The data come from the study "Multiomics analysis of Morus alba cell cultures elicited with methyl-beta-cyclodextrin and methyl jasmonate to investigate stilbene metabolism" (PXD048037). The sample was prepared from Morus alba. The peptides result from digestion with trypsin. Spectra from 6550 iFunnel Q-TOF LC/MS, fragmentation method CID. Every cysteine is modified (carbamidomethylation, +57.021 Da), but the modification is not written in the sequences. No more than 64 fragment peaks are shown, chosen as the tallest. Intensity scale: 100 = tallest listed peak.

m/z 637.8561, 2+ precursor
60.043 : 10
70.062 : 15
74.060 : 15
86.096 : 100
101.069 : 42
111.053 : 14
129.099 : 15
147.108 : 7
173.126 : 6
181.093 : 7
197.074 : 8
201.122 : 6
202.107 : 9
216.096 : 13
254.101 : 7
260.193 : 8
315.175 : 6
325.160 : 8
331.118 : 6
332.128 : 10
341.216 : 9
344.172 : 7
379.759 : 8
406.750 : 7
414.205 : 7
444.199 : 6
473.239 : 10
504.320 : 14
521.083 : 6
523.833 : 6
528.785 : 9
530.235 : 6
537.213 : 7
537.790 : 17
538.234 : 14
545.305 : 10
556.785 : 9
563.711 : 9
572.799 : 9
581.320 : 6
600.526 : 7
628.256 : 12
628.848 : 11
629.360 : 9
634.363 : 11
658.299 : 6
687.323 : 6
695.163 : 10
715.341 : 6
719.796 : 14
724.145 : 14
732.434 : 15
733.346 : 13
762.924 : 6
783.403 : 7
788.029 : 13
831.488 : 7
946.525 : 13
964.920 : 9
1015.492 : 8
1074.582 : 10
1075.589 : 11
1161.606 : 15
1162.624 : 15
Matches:
1. ISQDVVEMLLK 99%
Modified residues: none
Intensity explained: 42%
Protein match: V-type proton ATPase subunit G (L484_024398, W9RX78)
Protein positions: 93-103
Measured neutral mass: 1273.698 Da
Annotated peaks: L/I immonium (86.096), Q immonium (101.069), a2 (173.126), b2 (201.122), y2 (260.193), internal VEML (473.239), y4 (504.320), y9-H2O++ (528.785), y9++ (537.790), y10-NH3++ (572.799), y10++ (581.320), prec-H2O++ (628.848), y6 (732.434), y7 (831.488), y8 (946.525), y9 (1074.582), y9 iso1 (1075.589), y10 (1161.606)